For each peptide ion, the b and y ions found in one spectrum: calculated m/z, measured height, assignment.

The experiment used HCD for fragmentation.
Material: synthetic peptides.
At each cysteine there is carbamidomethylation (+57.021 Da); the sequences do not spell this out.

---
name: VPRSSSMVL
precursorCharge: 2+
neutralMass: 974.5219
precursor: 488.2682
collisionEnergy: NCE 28
mz_values: [132.102, 231.170, 373.187, 422.721, 614.326, 745.366, 844.435, 876.461]
intensity_values: [190, 110, 70, 20, 90, 999, 370, 30]
label: ["y1", "y2", "b7++", "b8++", "b6", "b7", "b8", "y8"]

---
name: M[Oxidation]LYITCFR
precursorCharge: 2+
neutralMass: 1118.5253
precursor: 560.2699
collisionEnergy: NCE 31
mz_values: [175.119, 261.127, 322.187, 424.190, 482.218, 583.266, 696.350, 859.413, 972.497]
intensity_values: [60, 330, 40, 350, 100, 579, 679, 999, 110]
label: ["y1", "b2", "y2", "b3", "y3", "y4", "y5", "y6", "y7"]

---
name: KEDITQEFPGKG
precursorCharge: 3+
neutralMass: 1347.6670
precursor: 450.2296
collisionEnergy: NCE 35
mz_values: [179.608, 204.134, 253.142, 258.145, 261.156, 294.155, 358.208, 373.172, 486.256, 505.277, 587.304, 634.320, 844.405]
intensity_values: [140, 210, 40, 60, 220, 20, 999, 130, 180, 170, 60, 40, 60]
label: ["y4++", "y2", "y5++", "b2", "y3", "b5++", "y4", "b3", "b4", "y5", "b5", "y6", "b7"]

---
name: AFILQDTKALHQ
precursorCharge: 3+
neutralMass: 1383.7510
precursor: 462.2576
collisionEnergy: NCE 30
mz_values: [147.076, 219.113, 284.135, 332.197, 349.203, 397.219, 406.717, 468.257, 470.746, 527.288, 583.830, 596.352, 657.364, 697.399, 812.426, 940.485, 1053.569]
intensity_values: [380, 480, 290, 60, 110, 80, 30, 160, 370, 999, 549, 100, 120, 170, 370, 210, 60]
label: ["y1", "b2", "y2", "b3", "y6++", "y3", "y7++", "y4", "y8++", "y9++", "y10++", "y5", "y11++", "y6", "y7", "y8", "y9"]

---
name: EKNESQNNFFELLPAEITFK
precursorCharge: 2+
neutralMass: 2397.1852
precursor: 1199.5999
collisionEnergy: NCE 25
mz_values: [147.113, 294.181, 395.229, 501.230, 508.313, 588.262, 637.356, 708.393, 716.321, 805.445, 830.364, 918.529, 944.407, 1031.614, 1053.013, 1091.475, 1126.547, 1135.079, 1160.656, 1238.544, 1307.725, 1367.586, 1454.793, 1480.670, 1568.836, 1593.754, 1682.879, 1761.844, 1890.887, 1897.969]
intensity_values: [20, 60, 190, 50, 110, 30, 50, 40, 50, 999, 40, 250, 50, 100, 40, 80, 20, 40, 120, 50, 140, 60, 80, 90, 30, 390, 40, 20, 20, 40]
label: ["y1", "y2", "y3", "b4", "y4", "b5", "y5", "y6", "b6", "y7", "b7", "y8", "b8", "y9", "b18++", "b9", "b19++", "y19++", "y10", "b10", "y11", "b11", "y12", "b12", "y13", "b13", "y14", "b15", "b16", "y16"]

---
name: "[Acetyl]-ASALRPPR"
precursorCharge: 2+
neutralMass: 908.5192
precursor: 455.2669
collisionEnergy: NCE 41
mz_values: [175.119, 201.087, 263.166, 271.158, 272.124, 272.172, 319.708, 355.227, 369.224, 385.208, 398.743, 525.326, 541.309, 709.447, 735.415, 796.479]
intensity_values: [599, 460, 40, 10, 320, 120, 40, 70, 999, 40, 80, 30, 250, 20, 20, 20]
label: ["y1", "b2", "y4++", "b5++", "b3", "y2", "y5++", "y6++", "y3", "b4", "y7++", "y4", "b5", "y6", "b7", "y7"]

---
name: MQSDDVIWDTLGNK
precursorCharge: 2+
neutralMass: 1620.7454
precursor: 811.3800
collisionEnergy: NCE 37
mz_values: [147.113, 260.106, 261.156, 318.177, 347.138, 431.261, 462.165, 532.309, 577.192, 647.336, 676.261, 833.415, 946.499, 1045.568, 1160.595, 1275.622, 1362.654]
intensity_values: [230, 859, 370, 939, 180, 579, 80, 769, 80, 579, 40, 999, 460, 130, 90, 70, 200]
label: ["y1", "b2", "y2", "y3", "b3", "y4", "b4", "y5", "b5", "y6", "b6", "y7", "y8", "y9", "y10", "y11", "y12"]

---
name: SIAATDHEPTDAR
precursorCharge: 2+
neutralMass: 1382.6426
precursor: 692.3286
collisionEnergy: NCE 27
mz_values: [175.119, 201.123, 246.156, 272.160, 343.198, 361.183, 413.190, 444.245, 462.231, 470.710, 521.233, 556.752, 559.283, 592.271, 648.813, 688.326, 696.331, 825.385, 940.412, 1023.474, 1041.460, 1112.497, 1138.501, 1183.534, 1209.538]
intensity_values: [50, 150, 999, 240, 80, 10, 70, 30, 10, 20, 110, 250, 460, 659, 40, 190, 120, 569, 210, 20, 240, 140, 599, 200, 30]
label: ["y1", "b2", "y2", "b3", "b4", "y3", "b8++", "b5", "y4", "y8++", "y9++", "y10++", "y5", "y11++", "y12++", "y6", "b7", "y7", "y8", "b10", "y9", "y10", "b11", "y11", "b12"]